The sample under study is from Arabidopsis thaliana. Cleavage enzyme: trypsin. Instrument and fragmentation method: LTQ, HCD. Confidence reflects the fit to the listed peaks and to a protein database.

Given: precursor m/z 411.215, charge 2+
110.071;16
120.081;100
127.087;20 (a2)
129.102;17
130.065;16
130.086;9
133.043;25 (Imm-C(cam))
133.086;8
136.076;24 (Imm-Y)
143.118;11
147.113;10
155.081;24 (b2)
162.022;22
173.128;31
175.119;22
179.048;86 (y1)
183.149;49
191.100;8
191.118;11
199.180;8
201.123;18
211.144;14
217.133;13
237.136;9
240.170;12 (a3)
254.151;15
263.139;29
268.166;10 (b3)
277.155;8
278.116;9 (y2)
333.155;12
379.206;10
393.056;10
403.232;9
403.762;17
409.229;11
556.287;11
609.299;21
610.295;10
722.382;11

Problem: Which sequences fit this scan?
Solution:
  GPIYLVC[+57.0215] - good, 90%

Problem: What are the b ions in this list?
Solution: b2 and b3.

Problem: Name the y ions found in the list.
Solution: y1 and y2.

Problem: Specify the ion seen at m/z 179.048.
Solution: The ion observed at m/z 179.048 is y1. It represents the last residue (C), charge 1+.

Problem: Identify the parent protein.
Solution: Vacuolar fusion protein MON1 homolog (MON1, Q9SKN1), residues 240 to 246 (other genes whose proteins hold it: 3).